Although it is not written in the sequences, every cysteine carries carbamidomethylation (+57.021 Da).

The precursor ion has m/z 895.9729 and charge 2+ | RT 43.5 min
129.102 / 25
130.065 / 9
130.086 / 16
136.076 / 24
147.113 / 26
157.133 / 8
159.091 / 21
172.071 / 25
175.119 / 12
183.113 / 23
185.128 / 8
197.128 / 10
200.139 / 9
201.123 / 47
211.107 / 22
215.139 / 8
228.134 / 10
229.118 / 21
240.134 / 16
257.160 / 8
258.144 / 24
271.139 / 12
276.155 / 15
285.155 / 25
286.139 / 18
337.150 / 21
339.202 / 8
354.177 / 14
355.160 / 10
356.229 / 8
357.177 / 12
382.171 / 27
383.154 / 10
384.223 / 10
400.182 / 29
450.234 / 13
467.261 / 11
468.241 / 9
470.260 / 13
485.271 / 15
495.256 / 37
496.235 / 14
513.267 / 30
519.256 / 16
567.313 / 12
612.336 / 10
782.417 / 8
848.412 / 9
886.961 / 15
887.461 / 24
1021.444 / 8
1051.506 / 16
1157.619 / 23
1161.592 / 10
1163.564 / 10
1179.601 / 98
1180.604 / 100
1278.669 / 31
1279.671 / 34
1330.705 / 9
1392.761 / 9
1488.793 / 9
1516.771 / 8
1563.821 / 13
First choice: EVGNIVPVISIEGWEK with a sodium ion in place of a proton (+21.982 Da) (unlocalised) (fairly confident, 90%)
Species: Coprothermobacter proteolyticus; Neutral mass: 1789.931 Da
Peak annotations: y1-H2O = 129.102; y1-NH3 = 130.086; y1 = 147.113; imm(W) = 159.091; GN internal = 172.071; VP internal = 197.128; NI-CO internal = 200.139; a2 = 201.123; b2-H2O = 211.107; NI internal = 228.134; b2 = 229.118; a3 = 258.144; VGN internal = 271.139; y2 = 276.155; GNI internal = 285.155; b3 = 286.139; b4-H2O = 382.171; b4-NH3 = 383.154; VGNI internal = 384.223; b4 = 400.182; a5 = 485.271; b5-H2O = 495.256; b5-NH3 = 496.235; b5 = 513.267; y4 = 519.256; b6 = 612.336; prec-H2O 2+ = 886.961; prec-NH3 2+ = 887.461; y10-H2O = 1161.592; y10 = 1179.601; y10 isotope = 1180.604; y11 = 1278.669; y11 isotope = 1279.671

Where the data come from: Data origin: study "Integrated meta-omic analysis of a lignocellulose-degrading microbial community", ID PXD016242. Sample conditions: organism: SEM1b microbial consortium (Ruminiclostridium thermocellum, Coprothermobacter proteolyticus, Methanothermobacter thermautotrophicus and others); material: cells from culture; medium: spruce cellulose medium; time: 18 h. Proteolysis: trypsin. Mass spectrometer: Q Exactive. Fragmentation method: HCD.